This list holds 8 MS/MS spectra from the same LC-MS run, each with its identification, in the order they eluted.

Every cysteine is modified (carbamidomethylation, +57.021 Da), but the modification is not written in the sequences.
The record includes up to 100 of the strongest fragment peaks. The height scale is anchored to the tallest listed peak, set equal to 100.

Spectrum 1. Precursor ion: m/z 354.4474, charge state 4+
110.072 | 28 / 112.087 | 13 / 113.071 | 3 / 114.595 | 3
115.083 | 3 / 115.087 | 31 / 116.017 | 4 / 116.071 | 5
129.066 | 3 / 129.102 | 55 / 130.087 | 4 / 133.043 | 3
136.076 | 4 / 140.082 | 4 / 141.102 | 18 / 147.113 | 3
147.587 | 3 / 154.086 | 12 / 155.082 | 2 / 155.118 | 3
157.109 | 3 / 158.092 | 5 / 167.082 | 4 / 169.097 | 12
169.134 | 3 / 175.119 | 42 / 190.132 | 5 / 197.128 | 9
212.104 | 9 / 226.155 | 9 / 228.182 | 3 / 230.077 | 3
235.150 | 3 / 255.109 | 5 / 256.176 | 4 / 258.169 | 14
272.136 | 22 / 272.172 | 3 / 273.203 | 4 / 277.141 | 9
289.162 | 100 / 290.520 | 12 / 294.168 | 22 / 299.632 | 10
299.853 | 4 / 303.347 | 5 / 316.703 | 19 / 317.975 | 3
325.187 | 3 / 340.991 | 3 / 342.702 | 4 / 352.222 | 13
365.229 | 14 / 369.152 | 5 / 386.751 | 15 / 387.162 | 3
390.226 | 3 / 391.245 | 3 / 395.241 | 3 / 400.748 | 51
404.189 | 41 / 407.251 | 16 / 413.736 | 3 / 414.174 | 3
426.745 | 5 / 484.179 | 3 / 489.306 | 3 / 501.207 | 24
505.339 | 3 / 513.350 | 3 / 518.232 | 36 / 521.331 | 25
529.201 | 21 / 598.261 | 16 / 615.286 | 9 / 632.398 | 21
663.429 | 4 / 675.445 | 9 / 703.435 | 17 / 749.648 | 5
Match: HRIPKPAPNDNR, probability 99%
Chemical formula: C60H99N23O17 | Precursor mass error: +1.1 ppm | Precursor neutral mass: 1413.760 Da | Residues the ladder does not order: H1-R2, P4-K5
Fragment ions: [(110.072, "immonium H"), (112.087, "immonium R-NH3"), (141.102, "int. PA-CO"), (147.587, "b2++"), (157.109, "y1-H2O"), (158.092, "y1-NH3"), (169.097, "int. PA"), (175.119, "y1"), (212.104, "int. PN"), (226.155, "int. PK"), (230.077, "int. ND"), (272.136, "y2-NH3"), (277.141, "b2-NH3"), (289.162, "y2"), (294.168, "b2"), (299.632, "y5-NH3++"), (299.853, "b8+++"), (316.703, "b5++"), (365.229, "b6++"), (387.162, "y3-NH3"), (390.226, "b3-NH3"), (400.748, "b7++"), (404.189, "y3"), (407.251, "b3"), (501.207, "y4-NH3"), (518.232, "y4"), (598.261, "y5-NH3"), (615.286, "y5"), (632.398, "b5")]

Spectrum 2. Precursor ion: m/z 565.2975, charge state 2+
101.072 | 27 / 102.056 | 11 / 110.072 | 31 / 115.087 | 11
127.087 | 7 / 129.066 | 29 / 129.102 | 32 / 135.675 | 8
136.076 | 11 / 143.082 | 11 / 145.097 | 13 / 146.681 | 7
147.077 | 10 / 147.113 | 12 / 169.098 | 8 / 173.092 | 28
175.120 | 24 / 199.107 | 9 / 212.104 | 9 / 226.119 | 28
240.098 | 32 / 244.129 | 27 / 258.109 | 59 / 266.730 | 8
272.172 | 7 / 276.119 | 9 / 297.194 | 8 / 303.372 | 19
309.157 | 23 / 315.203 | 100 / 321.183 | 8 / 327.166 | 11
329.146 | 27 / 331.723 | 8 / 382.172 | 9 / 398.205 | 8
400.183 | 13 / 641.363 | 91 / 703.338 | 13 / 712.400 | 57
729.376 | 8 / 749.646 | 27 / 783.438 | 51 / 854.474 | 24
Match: SSTAAAPTQPAK, probability 99%
Chemical formula: C47H80N14O18 | Precursor mass error: +2.6 ppm | Precursor neutral mass: 1128.580 Da | Residues the ladder does not order: S1-T3, P7-Q9, P10-A11
Fragment ions: [(101.072, "immonium Q"), (115.087, "int. AA-CO"), (129.102, "y1-H2O"), (143.082, "int. AA"), (145.097, "int. TA-CO"), (147.077, "a2"), (147.113, "y1"), (169.098, "int. AP"), (173.092, "int. TA"), (199.107, "int. PT"), (226.119, "int. QP"), (244.129, "int. TAA"), (258.109, "b3-H2O"), (276.119, "b3"), (297.194, "y3-H2O"), (309.157, "int. PTQ-H2O"), (315.203, "y3"), (321.183, "y6++"), (327.166, "int. PTQ"), (329.146, "b4-H2O"), (398.205, "int. APTQ"), (400.183, "b5-H2O"), (641.363, "y6"), (712.400, "y7"), (783.438, "y8"), (854.474, "y9")]

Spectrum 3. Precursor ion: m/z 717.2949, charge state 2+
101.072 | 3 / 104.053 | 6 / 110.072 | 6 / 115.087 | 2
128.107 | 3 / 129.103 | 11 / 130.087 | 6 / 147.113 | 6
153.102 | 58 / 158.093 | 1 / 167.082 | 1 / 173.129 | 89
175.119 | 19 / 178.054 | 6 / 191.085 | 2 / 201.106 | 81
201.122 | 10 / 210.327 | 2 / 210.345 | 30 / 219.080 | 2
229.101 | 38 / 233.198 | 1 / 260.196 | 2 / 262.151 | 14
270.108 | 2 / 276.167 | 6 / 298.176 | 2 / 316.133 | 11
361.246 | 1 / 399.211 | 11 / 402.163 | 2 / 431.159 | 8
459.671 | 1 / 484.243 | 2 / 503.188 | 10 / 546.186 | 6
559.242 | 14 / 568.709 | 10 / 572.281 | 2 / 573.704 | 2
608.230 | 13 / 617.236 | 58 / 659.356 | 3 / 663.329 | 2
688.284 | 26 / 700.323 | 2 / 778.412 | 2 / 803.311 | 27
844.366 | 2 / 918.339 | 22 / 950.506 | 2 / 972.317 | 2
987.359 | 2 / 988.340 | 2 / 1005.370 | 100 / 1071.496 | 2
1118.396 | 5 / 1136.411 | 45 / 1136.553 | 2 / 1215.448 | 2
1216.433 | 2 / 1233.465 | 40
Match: SIPMSDDECHSR, probability 99%
Chemical formula: C55H88N18O23S2 | Precursor mass error: +2.9 ppm | Source protein: WSC domain-containing protein (BOX15_Mlig012890g2, A0A267F8E5) | Protein's organism: Macrostomum lignano | Precursor neutral mass: 1432.575 Da | Residues the ladder does not order: S1-I2
Fragment ions: [(104.053, "immonium M"), (110.072, "immonium H"), (158.093, "y1-NH3"), (173.129, "a2"), (175.119, "y1"), (191.085, "int. MS-CO"), (201.106, "int. PM-CO"), (201.122, "b2"), (219.080, "int. MS"), (229.101, "int. PM"), (262.151, "y2"), (298.176, "b3"), (316.133, "int. PMS"), (399.211, "y3"), (402.163, "y6++"), (431.159, "int. PMSD"), (459.671, "y7++"), (503.188, "y8++"), (546.186, "int. PMSDD"), (559.242, "y4"), (568.709, "y9++"), (608.230, "y10-H2O++"), (617.236, "y10++"), (688.284, "y5"), (803.311, "y6"), (918.339, "y7"), (987.359, "y8-H2O"), (988.340, "y8-NH3"), (1005.370, "y8"), (1118.396, "y9-H2O"), (1136.411, "y9"), (1215.448, "y10-H2O"), (1216.433, "y10-NH3"), (1233.465, "y10")]

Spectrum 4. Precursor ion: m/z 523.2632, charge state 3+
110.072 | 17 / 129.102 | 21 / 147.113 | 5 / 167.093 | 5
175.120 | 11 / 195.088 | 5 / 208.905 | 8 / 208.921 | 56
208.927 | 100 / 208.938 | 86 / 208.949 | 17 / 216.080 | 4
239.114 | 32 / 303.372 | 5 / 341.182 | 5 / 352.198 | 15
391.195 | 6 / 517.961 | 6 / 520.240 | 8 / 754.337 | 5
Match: THLPDKEQVESER, probability 90%
Chemical formula: C65H106N20O25 | Precursor mass error: +2.5 ppm | Source protein: Thymosin beta (BOX15_Mlig018236g1, A0A267EH22) | Protein's organism: Macrostomum lignano | Precursor neutral mass: 1566.768 Da | Residues the ladder does not order: T1-H2, P4-V9, S11-E12
Fragment ions: [(110.072, "immonium H"), (175.120, "y1"), (239.114, "b2"), (341.182, "int. PDK"), (352.198, "b3"), (391.195, "y3"), (520.240, "y4")]

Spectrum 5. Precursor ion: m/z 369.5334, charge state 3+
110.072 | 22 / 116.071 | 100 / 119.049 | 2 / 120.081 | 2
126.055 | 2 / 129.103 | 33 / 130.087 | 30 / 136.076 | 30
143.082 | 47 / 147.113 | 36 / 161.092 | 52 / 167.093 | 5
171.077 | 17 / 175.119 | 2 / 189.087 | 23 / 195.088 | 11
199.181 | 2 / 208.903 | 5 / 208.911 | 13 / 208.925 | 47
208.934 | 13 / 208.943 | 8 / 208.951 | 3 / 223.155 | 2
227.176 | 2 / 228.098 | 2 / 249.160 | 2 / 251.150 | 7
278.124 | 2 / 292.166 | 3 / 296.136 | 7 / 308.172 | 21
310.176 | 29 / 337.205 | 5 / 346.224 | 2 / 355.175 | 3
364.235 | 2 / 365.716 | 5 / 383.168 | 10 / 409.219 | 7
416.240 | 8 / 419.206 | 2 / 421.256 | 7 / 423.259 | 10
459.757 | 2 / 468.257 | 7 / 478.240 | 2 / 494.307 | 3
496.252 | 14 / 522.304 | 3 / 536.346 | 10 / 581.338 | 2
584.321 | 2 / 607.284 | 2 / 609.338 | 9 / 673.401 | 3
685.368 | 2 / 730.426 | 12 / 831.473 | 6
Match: STSTGHLIYK, probability 99%
Chemical formula: C49H79N13O16 | Precursor mass error: +1.4 ppm | Precursor neutral mass: 1105.578 Da | Residues the ladder does not order: S1-T2
Fragment ions: [(110.072, "immonium H"), (129.103, "y1-H2O"), (130.087, "y1-NH3"), (136.076, "immonium Y"), (147.113, "y1"), (161.092, "a2"), (167.093, "int. GH-CO"), (171.077, "b2-H2O"), (189.087, "b2"), (195.088, "int. GH"), (199.181, "int. LI-CO"), (223.155, "int. HL-CO"), (227.176, "int. LI"), (251.150, "int. HL"), (278.124, "int. TGH-H2O"), (292.166, "y2-H2O"), (296.136, "int. TGH"), (308.172, "int. GHL"), (310.176, "y2"), (337.205, "y5++"), (364.235, "int. HLI"), (365.716, "y6++"), (383.168, "int. STGH"), (409.219, "int. TGHL"), (416.240, "y7++"), (421.256, "int. GHLI"), (423.259, "y3"), (459.757, "y8++"), (536.346, "y4"), (673.401, "y5"), (730.426, "y6"), (831.473, "y7")]

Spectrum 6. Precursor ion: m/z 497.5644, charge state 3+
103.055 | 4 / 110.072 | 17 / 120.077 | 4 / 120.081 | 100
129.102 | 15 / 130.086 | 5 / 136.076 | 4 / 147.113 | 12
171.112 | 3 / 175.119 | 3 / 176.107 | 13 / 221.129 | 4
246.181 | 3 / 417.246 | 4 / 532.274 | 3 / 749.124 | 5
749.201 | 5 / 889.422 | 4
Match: FTDTHEDLDGNVK, probability 90%
Chemical formula: C63H95N17O25 | Precursor mass error: +1.9 ppm | Precursor neutral mass: 1489.671 Da | Residues the ladder does not order: F1-H5, E6-L8, G10-N11
Fragment ions: [(110.072, "immonium H"), (120.081, "immonium F"), (129.102, "y1-H2O"), (130.086, "y1-NH3"), (147.113, "y1"), (221.129, "a2"), (246.181, "y2"), (417.246, "y4"), (532.274, "y5"), (889.422, "y8")]

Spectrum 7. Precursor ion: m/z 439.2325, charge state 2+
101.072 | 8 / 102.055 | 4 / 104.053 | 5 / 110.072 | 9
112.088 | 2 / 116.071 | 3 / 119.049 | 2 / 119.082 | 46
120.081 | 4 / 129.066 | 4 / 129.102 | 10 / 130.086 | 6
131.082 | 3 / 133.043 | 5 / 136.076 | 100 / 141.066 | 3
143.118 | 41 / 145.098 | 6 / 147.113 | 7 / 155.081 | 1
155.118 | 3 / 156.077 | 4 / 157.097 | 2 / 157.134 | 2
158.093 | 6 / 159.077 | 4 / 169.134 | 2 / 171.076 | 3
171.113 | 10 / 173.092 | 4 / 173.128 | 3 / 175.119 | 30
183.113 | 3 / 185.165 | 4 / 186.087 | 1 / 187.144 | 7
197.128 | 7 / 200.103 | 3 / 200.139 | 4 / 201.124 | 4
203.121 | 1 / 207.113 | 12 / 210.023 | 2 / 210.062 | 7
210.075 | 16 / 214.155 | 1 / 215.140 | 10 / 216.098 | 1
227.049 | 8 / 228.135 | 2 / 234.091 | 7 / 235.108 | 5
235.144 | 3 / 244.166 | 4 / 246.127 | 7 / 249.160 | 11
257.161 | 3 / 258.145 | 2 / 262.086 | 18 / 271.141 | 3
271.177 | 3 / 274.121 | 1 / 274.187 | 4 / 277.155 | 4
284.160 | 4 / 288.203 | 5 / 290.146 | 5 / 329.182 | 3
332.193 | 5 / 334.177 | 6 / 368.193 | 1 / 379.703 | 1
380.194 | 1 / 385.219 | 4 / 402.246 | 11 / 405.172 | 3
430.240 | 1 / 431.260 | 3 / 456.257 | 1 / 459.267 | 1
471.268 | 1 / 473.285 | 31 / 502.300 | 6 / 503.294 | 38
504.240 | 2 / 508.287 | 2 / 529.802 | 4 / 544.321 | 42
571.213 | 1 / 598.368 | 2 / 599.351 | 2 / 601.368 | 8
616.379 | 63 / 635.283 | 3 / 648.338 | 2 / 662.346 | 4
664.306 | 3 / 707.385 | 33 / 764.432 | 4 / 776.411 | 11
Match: TCLTNIR, probability 99%
Chemical formula: C35H64N12O12S | Precursor mass error: +1.9 ppm | Precursor neutral mass: 876.450 Da | Residues the ladder does not order: none
Fragment ions: [(112.088, "immonium R-NH3"), (133.043, "immonium C(cam)"), (158.093, "y1-NH3"), (175.119, "y1"), (234.091, "a2"), (262.086, "b2"), (271.177, "y2-NH3"), (288.203, "y2"), (329.182, "int. LTN"), (379.703, "y6-H2O++"), (380.194, "y6-NH3++"), (385.219, "y3-NH3"), (402.246, "y3"), (503.294, "y4"), (598.368, "y5-H2O"), (599.351, "y5-NH3"), (616.379, "y5"), (776.411, "y6")]

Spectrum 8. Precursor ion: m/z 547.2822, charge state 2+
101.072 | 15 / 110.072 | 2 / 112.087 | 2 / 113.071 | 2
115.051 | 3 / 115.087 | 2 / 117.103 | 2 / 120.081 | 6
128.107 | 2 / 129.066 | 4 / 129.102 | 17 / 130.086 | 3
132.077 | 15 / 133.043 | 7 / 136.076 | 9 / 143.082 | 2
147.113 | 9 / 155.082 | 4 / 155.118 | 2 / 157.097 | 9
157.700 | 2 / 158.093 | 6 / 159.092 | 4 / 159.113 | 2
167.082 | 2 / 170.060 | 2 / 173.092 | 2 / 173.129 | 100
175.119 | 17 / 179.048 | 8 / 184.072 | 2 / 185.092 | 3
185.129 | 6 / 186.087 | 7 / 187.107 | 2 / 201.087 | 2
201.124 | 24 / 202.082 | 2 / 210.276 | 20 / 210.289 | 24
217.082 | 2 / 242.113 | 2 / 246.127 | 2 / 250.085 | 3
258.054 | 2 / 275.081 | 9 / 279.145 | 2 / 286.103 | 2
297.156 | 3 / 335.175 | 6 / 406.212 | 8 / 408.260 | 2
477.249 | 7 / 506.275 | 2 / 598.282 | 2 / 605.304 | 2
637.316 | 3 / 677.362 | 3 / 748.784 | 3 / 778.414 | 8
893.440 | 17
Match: TVDTSIAAGMK, probability 99%
Chemical formula: C45H80N12O17S | Precursor mass error: +1.2 ppm | Precursor neutral mass: 1092.550 Da | Residues the ladder does not order: T1-V2, S5-I6, G9-M10
Fragment ions: [(101.072, "int. AG-CO"), (115.087, "int. AA-CO"), (129.066, "int. AG"), (129.102, "y1-H2O"), (130.086, "y1-NH3"), (143.082, "int. AA"), (147.113, "y1"), (173.129, "a2"), (185.129, "int. IA"), (201.124, "b2"), (217.082, "int. DT"), (335.175, "y3"), (406.212, "y4"), (477.249, "y5"), (677.362, "y7"), (778.414, "y8"), (893.440, "y9")]

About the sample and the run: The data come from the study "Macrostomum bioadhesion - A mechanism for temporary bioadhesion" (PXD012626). The biological material was derived from Macrostomum lignano. Sample conditions: strain: DV1; material: tail tissue; extract: deglycosylated. Proteins were proteolysed with trypsin. Fragmentation was carried out by HCD, with Q Exactive as the instrument.